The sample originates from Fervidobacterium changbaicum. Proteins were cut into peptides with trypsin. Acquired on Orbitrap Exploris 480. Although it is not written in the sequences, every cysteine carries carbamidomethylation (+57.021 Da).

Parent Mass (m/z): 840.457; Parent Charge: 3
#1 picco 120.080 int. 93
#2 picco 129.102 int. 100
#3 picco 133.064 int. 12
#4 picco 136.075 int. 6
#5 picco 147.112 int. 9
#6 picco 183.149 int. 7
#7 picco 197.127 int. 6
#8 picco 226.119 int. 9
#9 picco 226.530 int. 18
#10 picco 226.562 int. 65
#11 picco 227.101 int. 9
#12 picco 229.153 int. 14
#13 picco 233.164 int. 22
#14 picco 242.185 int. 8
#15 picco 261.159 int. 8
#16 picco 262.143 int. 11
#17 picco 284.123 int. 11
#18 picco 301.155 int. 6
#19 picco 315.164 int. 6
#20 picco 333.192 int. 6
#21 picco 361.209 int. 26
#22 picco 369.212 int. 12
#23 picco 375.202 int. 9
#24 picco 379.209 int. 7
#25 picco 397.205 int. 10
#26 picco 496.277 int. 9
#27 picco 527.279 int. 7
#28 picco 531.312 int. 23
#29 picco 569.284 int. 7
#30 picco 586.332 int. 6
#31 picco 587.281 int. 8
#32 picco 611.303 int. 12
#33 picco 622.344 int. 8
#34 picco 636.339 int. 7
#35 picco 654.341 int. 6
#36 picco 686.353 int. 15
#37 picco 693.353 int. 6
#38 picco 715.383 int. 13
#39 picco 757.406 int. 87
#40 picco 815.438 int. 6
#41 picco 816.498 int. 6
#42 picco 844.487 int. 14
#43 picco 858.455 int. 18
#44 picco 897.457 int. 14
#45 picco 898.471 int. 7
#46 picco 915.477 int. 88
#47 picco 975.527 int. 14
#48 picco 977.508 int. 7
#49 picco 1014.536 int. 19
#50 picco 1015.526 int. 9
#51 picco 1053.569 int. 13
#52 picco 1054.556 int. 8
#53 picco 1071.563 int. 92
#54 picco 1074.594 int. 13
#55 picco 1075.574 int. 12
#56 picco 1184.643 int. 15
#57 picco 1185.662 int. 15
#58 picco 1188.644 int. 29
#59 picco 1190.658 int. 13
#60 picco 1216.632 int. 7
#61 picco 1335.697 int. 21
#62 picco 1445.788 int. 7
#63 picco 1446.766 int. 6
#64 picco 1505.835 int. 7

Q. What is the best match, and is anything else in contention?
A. FIKPGSTIMVGGFLGVGTPEGIVDK (99%)

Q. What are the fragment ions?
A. 147.11 y1 | 262.14 y2 | 361.21 y3 | 531.31 y5 | 757.41 y7 | 379.21 y7 2+ | 858.46 y8 | 915.48 y9 | 1014.54 y10 | 1071.56 y11 | 1184.64 y12 | 1445.79 y15 | 261.16 b2 | 844.49 b8 | 975.53 b9 | 1074.59 b10 | 1188.64 b12 | 1335.70 b13 | 1505.84 b15 | 129.10 y1-H2O | 897.46 y9-H2O | 1053.57 y11-H2O | 1054.56 y11-NH3 | 527.28 y11-H2O 2+ | 686.35 y14-NH3 2+ | 233.16 a2 | 816.50 a8 | 227.10 internal PE | 242.19 internal IK | 284.12 internal PEG | 315.16 internal GVGT | 375.20 internal GGFL | 397.21 internal PEGI | 496.28 internal PEGIV | 587.28 internal PGSTIM | 611.30 internal PEGIVD | 120.08 imm(F)